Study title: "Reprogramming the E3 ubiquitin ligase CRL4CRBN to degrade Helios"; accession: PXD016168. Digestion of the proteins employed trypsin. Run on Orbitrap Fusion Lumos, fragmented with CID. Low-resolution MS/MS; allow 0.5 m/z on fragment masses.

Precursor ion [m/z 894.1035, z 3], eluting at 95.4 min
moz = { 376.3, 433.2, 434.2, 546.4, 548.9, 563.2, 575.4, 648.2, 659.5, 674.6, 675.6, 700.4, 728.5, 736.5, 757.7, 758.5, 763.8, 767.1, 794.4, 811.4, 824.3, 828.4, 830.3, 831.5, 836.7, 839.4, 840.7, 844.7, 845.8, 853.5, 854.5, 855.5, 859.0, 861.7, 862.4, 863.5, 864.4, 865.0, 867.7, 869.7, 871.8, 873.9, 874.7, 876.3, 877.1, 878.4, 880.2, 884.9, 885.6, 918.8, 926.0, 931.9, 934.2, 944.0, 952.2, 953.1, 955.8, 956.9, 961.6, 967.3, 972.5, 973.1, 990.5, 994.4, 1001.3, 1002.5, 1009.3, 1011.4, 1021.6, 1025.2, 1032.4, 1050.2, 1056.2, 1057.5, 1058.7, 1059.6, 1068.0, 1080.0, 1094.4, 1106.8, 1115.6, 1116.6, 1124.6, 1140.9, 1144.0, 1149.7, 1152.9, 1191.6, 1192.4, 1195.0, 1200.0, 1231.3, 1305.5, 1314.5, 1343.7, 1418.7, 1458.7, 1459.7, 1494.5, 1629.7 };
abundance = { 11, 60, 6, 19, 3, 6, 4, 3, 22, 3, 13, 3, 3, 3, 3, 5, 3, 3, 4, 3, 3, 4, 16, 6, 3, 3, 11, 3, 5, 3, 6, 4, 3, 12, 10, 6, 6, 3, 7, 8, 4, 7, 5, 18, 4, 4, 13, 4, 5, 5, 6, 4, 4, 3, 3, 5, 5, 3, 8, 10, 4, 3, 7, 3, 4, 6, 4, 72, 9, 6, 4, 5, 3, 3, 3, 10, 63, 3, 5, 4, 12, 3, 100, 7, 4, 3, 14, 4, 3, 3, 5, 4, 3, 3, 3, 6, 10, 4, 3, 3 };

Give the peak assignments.
y(1)+ +K[TMT6plex] at 376.3 | y(2)+ +G at 433.2 | y(3)+ +L at 546.4 | y(4)+ +L at 659.5 | y(5)+ +V at 758.5 | y(15)++ at 926.0 | y(18)++ +PGI at 1059.6 | b(6)+ at 563.2 | b(9)+ +PGI at 830.3 | b(10)+ +C[Carbamidomethyl] at 990.5 | b(12)+ +SN at 1191.6 | b(15)+ +TDS at 1494.5 | b(17)++ +TQ at 862.4 | b(21)++ at 1068.0 | b(22)++ +L at 1124.6 | b(23)++ +G at 1152.9 | b(22)-H2O++ at 1115.6 | b(20)++ or y(17)++ at 1011.4 | y(2)+ M+1 at 434.2 | b(9)+ M+1 at 831.5

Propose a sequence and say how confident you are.
TSGSDDPGIC[Carbamidomethyl]SNTDSTQAQVLLGK[TMT6plex]
ID confidence: 0.99

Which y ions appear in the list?
y1, y2, y3, y4, y5, y15 and y18.